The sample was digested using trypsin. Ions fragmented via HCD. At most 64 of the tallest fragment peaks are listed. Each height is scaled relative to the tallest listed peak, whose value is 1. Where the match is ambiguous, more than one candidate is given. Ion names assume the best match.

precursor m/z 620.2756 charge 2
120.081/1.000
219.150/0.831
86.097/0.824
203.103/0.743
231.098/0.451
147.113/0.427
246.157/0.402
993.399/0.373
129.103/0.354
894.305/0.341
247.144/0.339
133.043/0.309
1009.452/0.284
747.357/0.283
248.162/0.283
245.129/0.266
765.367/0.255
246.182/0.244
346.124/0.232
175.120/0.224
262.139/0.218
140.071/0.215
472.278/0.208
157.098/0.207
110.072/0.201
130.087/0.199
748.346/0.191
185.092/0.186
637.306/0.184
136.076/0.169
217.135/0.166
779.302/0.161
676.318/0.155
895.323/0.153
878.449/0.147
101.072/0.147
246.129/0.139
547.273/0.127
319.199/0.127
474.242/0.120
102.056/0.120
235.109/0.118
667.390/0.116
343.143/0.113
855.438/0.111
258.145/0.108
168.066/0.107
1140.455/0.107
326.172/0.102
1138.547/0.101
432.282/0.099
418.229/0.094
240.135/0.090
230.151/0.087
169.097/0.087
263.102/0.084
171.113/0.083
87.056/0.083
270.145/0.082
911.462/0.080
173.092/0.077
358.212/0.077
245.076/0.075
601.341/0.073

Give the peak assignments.
ion	m/z
imm E	102.056
imm F	120.081
y1-H2O	129.103
y1-NH3	130.087
y1	147.113
a2	203.103
b2	231.098
y2	246.182
b3	346.124
y4	418.229
y5	547.273
y6	676.318
y7	747.357
y9	1009.452

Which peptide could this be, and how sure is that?
TEDFAEEGDVK (prob. 0.99)

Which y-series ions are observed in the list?
y1, y2, y4, y5, y6, y7 and y9.

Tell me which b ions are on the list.
b2 and b3.